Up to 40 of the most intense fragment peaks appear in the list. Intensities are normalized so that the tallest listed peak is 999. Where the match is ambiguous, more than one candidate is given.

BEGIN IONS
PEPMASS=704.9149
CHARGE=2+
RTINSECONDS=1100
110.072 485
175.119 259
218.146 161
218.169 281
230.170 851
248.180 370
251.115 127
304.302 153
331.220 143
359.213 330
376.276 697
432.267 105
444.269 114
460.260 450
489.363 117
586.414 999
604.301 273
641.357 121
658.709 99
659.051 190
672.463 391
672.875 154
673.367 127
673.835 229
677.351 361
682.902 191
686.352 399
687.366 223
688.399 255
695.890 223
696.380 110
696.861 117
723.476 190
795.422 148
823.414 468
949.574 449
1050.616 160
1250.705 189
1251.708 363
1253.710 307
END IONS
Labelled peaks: 376.276 = y1, 489.363 = y2, 586.414 = y3, 723.476 = y4, 949.574 = y6, 1050.616 = y7, 359.213 = b1, 460.260 = b2, 686.352 = b4, 823.414 = b5, 331.220 = a1, 432.267 = a2, 795.422 = a5, 110.072 = H immonium, 230.170 = tag ion
Likeliest peptide: (tmt)-ETPEHPLK(tmt), 99%
Mods: a TMT 6/10/11-plex tag on the N-terminus and a TMT 6/10/11-plex tag on K8
Formula: C58[13C]8H107N13[15N]2O18
Precursor error: +1.8 ppm
Species: Rattus norvegicus

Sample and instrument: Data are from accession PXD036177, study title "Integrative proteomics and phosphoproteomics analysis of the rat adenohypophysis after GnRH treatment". The sample under study is from Rattus norvegicus. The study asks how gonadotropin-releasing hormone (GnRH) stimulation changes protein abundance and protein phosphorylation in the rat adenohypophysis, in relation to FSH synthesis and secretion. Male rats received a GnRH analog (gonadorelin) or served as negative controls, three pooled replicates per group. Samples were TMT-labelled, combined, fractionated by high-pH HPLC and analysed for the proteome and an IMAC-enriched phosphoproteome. The sample: material: adenohypophysis; multiplexed conditions: negative control and GnRH (gonadorelin) treated. The protein sample was treated with trypsin for digestion. Data were collected with HCD fragmentation on Q Exactive HF.